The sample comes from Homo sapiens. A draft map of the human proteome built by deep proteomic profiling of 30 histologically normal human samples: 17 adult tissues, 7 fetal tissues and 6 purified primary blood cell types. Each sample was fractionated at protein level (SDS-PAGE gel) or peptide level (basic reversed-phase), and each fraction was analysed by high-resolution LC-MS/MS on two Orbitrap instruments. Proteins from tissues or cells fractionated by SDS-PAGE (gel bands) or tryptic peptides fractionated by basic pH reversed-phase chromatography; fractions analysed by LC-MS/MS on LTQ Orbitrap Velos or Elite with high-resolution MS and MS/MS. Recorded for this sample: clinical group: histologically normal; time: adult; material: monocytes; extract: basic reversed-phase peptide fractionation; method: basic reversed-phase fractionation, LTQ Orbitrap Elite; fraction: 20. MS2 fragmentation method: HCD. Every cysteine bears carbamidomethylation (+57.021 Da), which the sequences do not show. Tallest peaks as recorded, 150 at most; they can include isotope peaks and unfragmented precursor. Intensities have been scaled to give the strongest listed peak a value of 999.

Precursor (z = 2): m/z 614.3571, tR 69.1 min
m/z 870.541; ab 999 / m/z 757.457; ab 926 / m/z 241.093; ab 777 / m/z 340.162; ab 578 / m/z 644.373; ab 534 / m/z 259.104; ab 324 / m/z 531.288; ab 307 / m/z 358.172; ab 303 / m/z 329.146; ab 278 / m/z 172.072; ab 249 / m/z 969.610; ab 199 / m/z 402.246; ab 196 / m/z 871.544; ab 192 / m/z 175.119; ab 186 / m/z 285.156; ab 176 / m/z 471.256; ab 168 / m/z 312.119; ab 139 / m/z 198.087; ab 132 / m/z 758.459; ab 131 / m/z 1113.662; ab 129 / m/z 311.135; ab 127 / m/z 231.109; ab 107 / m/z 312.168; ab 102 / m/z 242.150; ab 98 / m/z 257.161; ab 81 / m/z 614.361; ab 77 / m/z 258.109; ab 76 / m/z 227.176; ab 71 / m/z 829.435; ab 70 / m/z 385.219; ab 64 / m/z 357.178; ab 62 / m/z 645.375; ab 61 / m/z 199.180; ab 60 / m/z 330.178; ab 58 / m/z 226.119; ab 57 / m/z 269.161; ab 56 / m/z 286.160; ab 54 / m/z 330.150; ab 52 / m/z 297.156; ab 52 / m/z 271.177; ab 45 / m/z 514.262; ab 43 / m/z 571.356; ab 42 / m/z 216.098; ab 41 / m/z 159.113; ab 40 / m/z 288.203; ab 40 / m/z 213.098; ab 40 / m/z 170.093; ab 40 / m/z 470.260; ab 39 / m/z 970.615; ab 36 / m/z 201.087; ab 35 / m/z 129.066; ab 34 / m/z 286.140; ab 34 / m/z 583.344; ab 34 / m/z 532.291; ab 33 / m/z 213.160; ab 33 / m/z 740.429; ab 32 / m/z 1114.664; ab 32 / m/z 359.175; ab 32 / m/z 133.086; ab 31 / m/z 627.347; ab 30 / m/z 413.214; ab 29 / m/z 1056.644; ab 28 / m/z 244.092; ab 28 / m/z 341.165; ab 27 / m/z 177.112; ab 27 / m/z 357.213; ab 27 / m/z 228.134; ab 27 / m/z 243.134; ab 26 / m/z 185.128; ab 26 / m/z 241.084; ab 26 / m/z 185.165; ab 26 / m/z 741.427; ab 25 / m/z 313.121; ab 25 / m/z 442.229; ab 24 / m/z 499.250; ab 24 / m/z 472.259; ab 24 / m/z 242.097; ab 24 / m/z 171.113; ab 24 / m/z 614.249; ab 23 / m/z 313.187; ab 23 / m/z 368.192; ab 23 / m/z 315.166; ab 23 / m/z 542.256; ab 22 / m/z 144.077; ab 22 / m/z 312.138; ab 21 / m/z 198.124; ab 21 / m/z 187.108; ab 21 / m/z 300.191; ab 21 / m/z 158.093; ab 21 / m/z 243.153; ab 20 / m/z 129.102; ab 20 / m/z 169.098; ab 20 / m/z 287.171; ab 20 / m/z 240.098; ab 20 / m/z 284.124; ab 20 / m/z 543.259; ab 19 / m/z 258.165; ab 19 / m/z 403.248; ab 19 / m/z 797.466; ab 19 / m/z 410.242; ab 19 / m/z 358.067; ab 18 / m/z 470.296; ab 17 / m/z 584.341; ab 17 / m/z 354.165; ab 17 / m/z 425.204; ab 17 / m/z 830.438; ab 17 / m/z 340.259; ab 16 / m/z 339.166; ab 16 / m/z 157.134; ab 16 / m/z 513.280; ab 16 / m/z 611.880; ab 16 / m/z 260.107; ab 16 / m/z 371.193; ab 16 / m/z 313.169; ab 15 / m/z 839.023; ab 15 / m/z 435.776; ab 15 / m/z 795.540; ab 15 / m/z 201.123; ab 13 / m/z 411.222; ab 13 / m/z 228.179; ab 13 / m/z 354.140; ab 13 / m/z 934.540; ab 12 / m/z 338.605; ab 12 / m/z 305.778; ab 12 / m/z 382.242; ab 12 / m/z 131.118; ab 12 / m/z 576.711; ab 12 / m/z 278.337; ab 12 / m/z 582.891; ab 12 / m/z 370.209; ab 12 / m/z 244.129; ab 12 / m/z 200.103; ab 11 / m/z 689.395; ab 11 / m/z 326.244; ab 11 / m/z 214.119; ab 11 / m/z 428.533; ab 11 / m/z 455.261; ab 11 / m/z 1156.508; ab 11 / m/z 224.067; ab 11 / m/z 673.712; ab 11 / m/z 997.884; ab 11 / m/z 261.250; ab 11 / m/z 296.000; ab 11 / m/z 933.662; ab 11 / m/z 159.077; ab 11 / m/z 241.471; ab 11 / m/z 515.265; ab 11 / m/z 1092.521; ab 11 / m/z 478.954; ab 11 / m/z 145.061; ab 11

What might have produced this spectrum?
(+43.01)-AGSVILLENLR
Posterior probability: 99%
Runners-up: -

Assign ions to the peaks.
175.119 y1 | 288.203 y2 | 402.246 y3 | 531.288 y4 | 644.373 y5 | 757.457 y6 | 870.541 y7 | 435.776 y7 2+ | 969.610 y8 | 1056.644 y9 | 1113.662 y10 | 172.072 b2 | 259.104 b3 | 358.172 b4 | 471.256 b5 | 158.093 y1-NH3 | 271.177 y2-NH3 | 385.219 y3-NH3 | 513.280 y4-H2O | 514.262 y4-NH3 | 627.347 y5-NH3 | 740.429 y6-NH3 | 241.093 b3-H2O | 340.162 b4-H2O | 144.077 a2 | 231.109 a3 | 330.178 a4 | 614.361 precursor 2+ | 145.061 int GS | 159.113 int SV-CO | 169.098 int SV-H2O | 185.165 int VI-CO | 187.108 int SV | 199.180 int IL-CO | 213.160 int VI | 216.098 int EN-CO | 226.119 int GSV-H2O | 227.176 int IL | 228.134 int NL | 243.134 int LE | 244.092 int EN | 244.129 int GSV | 300.191 int SVI | 326.244 int VIL | 339.166 int LEN-H2O | 340.259 int ILL | 357.178 int LEN | 357.213 int GSVI | 470.260 int LLEN | 228.179 int IL isotope | 242.097 b3-H2O isotope | 260.107 b3 isotope | 341.165 b4-H2O isotope | 359.175 b4 isotope | 403.248 y3 isotope | 472.259 b5 isotope | 515.265 y4-NH3 isotope | 532.291 y4 isotope | 645.375 y5 isotope | 741.427 y6-NH3 isotope | 758.459 y6 isotope | 871.544 y7 isotope | 970.615 y8 isotope | 1114.664 y10 isotope